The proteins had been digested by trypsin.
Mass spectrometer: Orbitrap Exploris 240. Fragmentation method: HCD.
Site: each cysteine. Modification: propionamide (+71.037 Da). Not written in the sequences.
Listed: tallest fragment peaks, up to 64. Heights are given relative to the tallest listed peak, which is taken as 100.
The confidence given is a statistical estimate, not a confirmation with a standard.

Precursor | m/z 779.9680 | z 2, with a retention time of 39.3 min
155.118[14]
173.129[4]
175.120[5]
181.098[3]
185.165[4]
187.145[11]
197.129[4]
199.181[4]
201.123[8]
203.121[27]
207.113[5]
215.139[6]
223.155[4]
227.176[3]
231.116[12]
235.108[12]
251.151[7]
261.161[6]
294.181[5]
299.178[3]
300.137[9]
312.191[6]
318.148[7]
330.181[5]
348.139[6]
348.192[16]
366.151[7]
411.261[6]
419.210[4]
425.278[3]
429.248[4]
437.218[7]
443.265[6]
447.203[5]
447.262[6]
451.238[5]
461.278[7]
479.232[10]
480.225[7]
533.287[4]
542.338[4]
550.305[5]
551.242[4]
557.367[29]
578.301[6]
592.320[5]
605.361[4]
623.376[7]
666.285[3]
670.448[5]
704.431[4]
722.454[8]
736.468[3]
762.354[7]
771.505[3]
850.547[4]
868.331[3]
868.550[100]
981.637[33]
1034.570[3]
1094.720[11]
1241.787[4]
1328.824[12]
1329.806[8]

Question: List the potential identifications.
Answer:
* VMSFLLPTLPTLVK, probability 0.99

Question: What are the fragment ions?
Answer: internal-TL-28 (187.145), internal-TL-18 (197.129), internal-LL-28 (199.181), a2 (203.121), internal-SF-28 (207.113), internal-TL (215.139), internal-LL (227.176), b2 (231.116), internal-SF (235.108), internal-FL (261.161), internal-LPT-18 (294.181), b3-18 (300.137), internal-LPT (312.191), b3 (318.148), internal-SFL-18 (330.181), internal-MSF-18 (348.139), internal-SFL (348.192), internal-MSF (366.151), internal-PTLV (411.261), internal-LLPT (425.278), b4-18 (447.203), internal-SFLL (461.278), internal-MSFL (479.232), a5 (550.305), y5 (557.367), b5 (578.301), internal-PTLPTL (623.376), y6 (670.448), y7 (771.505), y8-18 (850.547), y8 (868.550), y9 (981.637), y10 (1094.720), y11 (1241.787), y12 (1328.824)

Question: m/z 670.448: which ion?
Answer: It is y6 at m/z 670.448: the last 6 residues (LPTLVK), charge 1+.

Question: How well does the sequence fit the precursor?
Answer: With a calculated m/z of 779.9675, the error comes to +0.7 ppm.

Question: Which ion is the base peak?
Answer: m/z 868.550 is assigned as y8, that is, the last 8 residues (PTLPTLVK), charge 1+.